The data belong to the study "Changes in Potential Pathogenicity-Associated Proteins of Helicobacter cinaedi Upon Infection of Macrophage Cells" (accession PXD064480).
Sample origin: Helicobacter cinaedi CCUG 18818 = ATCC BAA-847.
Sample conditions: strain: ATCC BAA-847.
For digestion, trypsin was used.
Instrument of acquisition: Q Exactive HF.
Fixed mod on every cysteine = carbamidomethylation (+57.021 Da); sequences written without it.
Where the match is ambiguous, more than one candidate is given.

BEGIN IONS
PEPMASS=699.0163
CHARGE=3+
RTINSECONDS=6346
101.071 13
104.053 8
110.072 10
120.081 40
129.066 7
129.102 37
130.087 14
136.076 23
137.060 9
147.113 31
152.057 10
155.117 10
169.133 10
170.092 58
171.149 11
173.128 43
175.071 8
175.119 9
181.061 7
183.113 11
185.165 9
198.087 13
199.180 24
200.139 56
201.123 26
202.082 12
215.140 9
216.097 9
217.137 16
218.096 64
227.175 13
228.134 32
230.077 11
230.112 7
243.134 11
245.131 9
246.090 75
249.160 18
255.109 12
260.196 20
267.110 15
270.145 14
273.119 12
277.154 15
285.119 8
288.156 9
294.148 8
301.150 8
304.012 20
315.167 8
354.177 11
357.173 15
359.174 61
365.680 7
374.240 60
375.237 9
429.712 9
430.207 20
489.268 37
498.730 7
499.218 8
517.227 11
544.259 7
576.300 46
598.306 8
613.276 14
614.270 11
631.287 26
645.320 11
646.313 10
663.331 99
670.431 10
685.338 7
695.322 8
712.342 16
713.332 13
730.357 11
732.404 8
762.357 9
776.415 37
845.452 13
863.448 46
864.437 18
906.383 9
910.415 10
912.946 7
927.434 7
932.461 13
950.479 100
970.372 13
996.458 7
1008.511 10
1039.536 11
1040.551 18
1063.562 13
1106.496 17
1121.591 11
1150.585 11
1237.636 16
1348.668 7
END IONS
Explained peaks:
y1 +K 147.113
y2 +L 260.196
y3 +N 374.240
y4 +N(+0.98) 489.268
y5 +S 576.300
y6 +S 663.331
y7 +L 776.415
y8 +S 863.448
y9 +S 950.479
y10 +I 1063.562
y11 +S 1150.585
y12 +S 1237.636
b2 +NM 246.090
b3 +I 359.174
b4 +A 430.207
b5 +N 544.259
b6 +S 631.287
b7 +V 730.357
y1-H2O 129.102
y1-NH3 130.087
y6-H2O 645.320
y9-H2O 932.461
y13-NH3 1348.668
b6-H2O 613.276
b7-H2O 712.342
b7-NH3 713.332
b9-H2O 927.434
a2 218.096
internal-SI-CO 173.128
internal-SS 175.071
internal-SI-H2O 183.113
internal-QS-H2O 198.087
internal-VQ-CO 200.139
internal-SI 201.123
internal-NS 202.082
internal-QS 216.097
internal-MI-CO 217.137
internal-VQ 228.134
internal-N(+0.98)N 230.077
internal-MI 245.131
internal-ANS-H2O 255.109
internal-SSI-H2O 270.145
internal-ANS 273.119
internal-SSI 288.156
internal-NSV 301.150
internal-SVQ 315.167
immonium Q 101.071
immonium M 104.053
Candidates, best first:
1) NMIANSVQSSISSLSSN(+0.98)NLK 95%
2) NMIANSVQSSISSLSSNN(+0.98)LK 5%
Modified residues: deamidation on N17
Calculated mass: 2094.0263 Da
Precursor mass error: +0.4 ppm
Explained intensity: 66%
Bonds covered: 18 of 19
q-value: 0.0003
Measured neutral mass: 2094.027 Da
Order taken from the database: N1-M2